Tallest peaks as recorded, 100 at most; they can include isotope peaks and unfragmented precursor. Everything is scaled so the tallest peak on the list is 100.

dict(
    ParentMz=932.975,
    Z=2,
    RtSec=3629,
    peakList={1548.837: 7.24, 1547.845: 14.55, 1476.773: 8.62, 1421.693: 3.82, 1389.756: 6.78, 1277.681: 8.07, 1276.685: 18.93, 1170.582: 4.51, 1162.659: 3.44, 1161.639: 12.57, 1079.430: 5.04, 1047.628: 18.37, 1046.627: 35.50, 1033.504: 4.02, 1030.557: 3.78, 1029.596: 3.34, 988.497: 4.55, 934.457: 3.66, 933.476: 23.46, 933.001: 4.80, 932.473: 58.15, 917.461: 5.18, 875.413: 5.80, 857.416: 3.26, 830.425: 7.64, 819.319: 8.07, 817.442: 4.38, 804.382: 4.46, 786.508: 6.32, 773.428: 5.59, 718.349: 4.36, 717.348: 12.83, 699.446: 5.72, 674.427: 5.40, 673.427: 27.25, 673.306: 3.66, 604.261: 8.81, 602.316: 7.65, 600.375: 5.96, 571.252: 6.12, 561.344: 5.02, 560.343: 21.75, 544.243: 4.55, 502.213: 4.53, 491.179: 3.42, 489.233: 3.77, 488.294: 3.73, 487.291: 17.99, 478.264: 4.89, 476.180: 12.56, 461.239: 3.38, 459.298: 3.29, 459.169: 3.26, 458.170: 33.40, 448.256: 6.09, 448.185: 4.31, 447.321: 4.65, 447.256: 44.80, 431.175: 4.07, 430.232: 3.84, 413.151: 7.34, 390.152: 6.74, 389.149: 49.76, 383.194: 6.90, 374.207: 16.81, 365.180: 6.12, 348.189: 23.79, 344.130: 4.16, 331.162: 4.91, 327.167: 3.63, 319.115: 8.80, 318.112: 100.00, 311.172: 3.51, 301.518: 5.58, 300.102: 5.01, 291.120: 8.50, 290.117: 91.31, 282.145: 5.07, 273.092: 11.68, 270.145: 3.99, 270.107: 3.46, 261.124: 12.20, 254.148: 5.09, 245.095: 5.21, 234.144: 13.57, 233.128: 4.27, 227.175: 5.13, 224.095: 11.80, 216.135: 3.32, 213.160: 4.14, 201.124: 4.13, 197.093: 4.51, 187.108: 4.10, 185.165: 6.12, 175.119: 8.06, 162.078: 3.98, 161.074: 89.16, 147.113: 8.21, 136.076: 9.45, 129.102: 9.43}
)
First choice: [Carbamidomethyl]-MEASLDDPYILIVNSK
Probability: 55%
Close rivals: ME[Carbamidomethyl]ASLDDPYILIVNSK [10%]; M[Carbamidomethyl]EASLDDPYILIVNSK [5%]
The site of the modification is ambiguous.
Precursor neutral mass: 1863.935 Da
Peak annotations, taking the likeliest candidate: 129.102 [y1-H2O], 136.076 [immonium Y], 147.113 [y1], 161.074 [a1], 162.078 [a1 isotope], 185.165 [internal IV-CO], 201.124 [internal SL], 213.160 [internal IV], 216.135 [y2-H2O], 227.175 [internal IL], 233.128 [internal PY-CO], 234.144 [y2], 261.124 [internal PY], 290.117 [a2], 291.120 [a2 isotope], 300.102 [b2-H2O], 318.112 [b2], 319.115 [b2 isotope], 331.162 [y3-NH3], 348.189 [y3], 374.207 [internal PYI], 389.149 [b3], 390.152 [b3 isotope], 430.232 [y4-NH3], 431.175 [internal SLDD], 447.256 [y4], 448.185 [a4], 448.256 [y4 isotope], 458.170 [b4-H2O], 459.169 [b4-H2O isotope], 476.180 [b4], 487.291 [internal PYIL], 488.294 [internal PYIL isotope], 489.233 [internal DPYI], 491.179 [internal DDPY], 560.343 [y5], 561.344 [y5 isotope], 571.252 [b5-H2O], 600.375 [internal PYILI], 673.427 [y6], 674.427 [y6 isotope], 699.446 [internal PYILIV], 786.508 [y7], 819.319 [b7], 830.425 [y15-NH3 2+], 1029.596 [y9-NH3], 1046.627 [y9], 1047.628 [y9 isotope], 1079.430 [b9], 1161.639 [y10], 1276.685 [y11], 1277.681 [y11 isotope], 1389.756 [y12], 1476.773 [y13], 1547.845 [y14], 1548.837 [y14 isotope]

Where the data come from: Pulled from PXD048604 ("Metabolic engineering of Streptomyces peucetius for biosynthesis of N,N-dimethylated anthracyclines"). Organism: Streptomyces peucetius subsp. caesius. Proteins were proteolysed with trypsin. MS2 spectra: HCD, acquired on Q Exactive HF.